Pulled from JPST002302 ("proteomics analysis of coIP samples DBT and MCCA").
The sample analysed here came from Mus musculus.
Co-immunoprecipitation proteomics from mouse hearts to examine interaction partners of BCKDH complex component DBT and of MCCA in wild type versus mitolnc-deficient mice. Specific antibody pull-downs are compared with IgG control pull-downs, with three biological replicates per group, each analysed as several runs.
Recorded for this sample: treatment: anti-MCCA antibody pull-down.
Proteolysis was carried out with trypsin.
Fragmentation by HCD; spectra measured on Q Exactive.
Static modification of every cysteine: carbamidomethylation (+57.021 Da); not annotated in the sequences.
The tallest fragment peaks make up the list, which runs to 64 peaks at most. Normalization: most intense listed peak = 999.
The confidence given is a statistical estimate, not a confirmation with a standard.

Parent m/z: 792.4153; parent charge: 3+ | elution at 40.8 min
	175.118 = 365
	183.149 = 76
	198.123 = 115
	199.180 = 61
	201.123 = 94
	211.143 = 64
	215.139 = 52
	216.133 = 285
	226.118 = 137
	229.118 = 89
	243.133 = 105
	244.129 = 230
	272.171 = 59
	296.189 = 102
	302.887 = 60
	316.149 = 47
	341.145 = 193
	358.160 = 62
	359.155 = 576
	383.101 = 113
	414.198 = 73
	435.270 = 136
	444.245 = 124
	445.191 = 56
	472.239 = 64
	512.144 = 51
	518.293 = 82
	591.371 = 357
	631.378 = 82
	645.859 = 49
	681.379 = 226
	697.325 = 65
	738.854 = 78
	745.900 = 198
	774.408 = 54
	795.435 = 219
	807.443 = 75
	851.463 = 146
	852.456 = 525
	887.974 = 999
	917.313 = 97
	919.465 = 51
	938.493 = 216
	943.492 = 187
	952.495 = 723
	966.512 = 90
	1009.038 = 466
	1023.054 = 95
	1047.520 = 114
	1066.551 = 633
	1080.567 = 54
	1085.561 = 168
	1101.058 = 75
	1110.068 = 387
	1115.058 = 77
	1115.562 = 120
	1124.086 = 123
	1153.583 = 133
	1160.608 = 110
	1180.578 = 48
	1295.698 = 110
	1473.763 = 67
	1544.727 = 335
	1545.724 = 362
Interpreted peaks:
  175.118 y1
  201.123 internal DL-CO
  215.139 internal LE-CO
  216.133 a2
  226.118 b2-H2O
  229.118 internal DL
  243.133 internal LE
  244.129 b2
  296.189 y4²⁺
  316.149 internal SDL
  341.145 b3-H2O
  358.160 internal DLE
  359.155 b3
  414.198 internal EANV
  444.245 a4
  445.191 internal SDLE
  472.239 b4
  591.371 y4
  645.859 y10²⁺
  681.379 y11²⁺
  745.900 y12²⁺
  795.435 y13²⁺
  807.443 y6
  852.456 y14²⁺
  887.974 y15²⁺
  919.465 y7-NH3
  943.492 y16-H2O²⁺
  952.495 y16²⁺
  1009.038 y17²⁺
  1047.520 y8-NH3
  1066.551 y18²⁺
  1101.058 b19²⁺
  1110.068 y19²⁺
  1160.608 y9-NH3
  1180.578 b11-H2O
  1473.763 y12-NH3
First choice: K[+27.9949]SDLEANVEALIQETDFLRR 80%; [+27.9949]-KSDLEANVEALIQETDFLRR 10%
The doubt is over which residue is modified.
Neutral mass: 2374.224 Da